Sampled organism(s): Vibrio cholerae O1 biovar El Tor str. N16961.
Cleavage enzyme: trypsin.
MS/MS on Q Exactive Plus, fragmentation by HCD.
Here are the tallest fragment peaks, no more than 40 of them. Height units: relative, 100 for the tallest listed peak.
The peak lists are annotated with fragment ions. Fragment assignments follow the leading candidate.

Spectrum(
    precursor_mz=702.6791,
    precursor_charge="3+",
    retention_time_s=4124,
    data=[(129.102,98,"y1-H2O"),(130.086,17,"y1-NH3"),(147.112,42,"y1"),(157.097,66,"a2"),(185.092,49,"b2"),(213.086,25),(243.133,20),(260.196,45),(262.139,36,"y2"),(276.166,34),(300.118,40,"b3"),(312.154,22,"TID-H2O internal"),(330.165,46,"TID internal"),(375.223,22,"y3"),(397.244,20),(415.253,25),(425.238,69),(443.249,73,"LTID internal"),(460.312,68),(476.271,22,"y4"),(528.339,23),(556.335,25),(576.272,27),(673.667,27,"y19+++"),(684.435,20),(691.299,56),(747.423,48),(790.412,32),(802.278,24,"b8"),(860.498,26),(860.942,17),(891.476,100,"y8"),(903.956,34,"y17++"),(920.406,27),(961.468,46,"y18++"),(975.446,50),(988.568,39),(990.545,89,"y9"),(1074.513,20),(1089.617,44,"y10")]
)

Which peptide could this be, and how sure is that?
1) SPDSGQDDSKVVTSNLTIDK 99%